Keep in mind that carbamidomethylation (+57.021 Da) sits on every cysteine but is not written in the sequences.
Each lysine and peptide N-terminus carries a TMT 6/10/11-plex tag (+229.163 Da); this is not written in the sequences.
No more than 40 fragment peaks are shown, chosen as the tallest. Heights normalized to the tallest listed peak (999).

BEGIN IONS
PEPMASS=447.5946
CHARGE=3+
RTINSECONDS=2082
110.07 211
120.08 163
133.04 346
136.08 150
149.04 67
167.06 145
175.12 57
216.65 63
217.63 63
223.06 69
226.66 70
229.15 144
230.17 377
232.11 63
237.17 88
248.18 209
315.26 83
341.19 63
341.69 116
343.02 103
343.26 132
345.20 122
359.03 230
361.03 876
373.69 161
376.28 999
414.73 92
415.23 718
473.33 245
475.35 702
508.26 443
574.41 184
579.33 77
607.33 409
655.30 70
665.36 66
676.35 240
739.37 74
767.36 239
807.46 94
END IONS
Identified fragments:
133.04  immonium C(cam)
136.08  immonium Y
230.17  cleaved tag
345.20  b1
376.28  y1
475.35  y2
508.26  b2
574.41  y3
579.33  a3
607.33  b3
739.37  a4
767.36  b4
Peptide call: DYVCVVK - 0.99
Precursor error: +3.3 ppm | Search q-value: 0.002 | Source protein: Basal cell adhesion molecule (Bcam, Q9ESS6) | Location: 116-122 | Order not shown by the fragments: none

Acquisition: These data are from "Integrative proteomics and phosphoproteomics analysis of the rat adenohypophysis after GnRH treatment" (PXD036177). The sample was taken from Rattus norvegicus. Conditions of this sample: material: adenohypophysis; multiplexed conditions: negative control and GnRH (gonadorelin) treated. Cleaved with trypsin. Measured on Q Exactive HF (HCD).